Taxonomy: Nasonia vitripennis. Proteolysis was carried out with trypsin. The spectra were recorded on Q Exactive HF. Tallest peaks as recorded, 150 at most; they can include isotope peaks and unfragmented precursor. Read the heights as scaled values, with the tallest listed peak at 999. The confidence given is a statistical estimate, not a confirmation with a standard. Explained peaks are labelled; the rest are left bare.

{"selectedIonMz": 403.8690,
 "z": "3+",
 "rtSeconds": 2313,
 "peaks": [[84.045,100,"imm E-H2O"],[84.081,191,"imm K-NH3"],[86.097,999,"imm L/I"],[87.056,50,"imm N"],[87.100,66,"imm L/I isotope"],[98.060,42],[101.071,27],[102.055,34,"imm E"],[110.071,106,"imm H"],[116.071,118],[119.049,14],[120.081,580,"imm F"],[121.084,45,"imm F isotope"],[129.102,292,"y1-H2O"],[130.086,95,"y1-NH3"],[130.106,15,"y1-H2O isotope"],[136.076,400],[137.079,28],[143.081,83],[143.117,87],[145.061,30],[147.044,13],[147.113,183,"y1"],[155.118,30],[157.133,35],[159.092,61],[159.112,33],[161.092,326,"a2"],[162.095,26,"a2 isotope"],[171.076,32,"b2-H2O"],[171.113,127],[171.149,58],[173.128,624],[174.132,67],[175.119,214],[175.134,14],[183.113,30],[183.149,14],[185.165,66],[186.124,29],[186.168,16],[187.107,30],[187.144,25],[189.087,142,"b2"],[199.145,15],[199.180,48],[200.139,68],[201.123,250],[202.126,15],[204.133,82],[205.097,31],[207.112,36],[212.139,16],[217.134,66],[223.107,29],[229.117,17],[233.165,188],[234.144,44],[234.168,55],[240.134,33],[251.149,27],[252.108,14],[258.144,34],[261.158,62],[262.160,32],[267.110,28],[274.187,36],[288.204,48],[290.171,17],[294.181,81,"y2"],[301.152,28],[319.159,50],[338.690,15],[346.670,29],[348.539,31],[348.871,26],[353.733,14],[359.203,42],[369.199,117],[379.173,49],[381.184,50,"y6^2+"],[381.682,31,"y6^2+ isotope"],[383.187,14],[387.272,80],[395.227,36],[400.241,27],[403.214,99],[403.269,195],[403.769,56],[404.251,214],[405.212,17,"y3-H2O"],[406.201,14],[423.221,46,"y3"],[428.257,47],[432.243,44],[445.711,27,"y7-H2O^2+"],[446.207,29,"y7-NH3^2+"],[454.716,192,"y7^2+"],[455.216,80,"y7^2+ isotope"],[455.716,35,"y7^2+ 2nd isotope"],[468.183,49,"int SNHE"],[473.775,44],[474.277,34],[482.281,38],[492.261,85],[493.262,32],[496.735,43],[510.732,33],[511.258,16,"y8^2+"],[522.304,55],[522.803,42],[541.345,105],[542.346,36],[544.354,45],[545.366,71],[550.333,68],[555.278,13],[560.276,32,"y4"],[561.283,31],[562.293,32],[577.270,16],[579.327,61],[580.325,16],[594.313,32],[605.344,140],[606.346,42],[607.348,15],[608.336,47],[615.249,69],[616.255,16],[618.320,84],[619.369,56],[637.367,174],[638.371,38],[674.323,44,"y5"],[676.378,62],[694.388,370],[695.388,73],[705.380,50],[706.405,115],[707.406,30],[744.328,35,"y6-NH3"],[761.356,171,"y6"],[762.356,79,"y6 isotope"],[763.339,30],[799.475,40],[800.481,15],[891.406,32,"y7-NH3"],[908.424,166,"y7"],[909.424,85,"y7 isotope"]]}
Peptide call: TSIFSNHEFK - near certain
Mods: none
Precursor error: +2.1 ppm
Matched intensity: 39%
Taxon: Nasonia vitripennis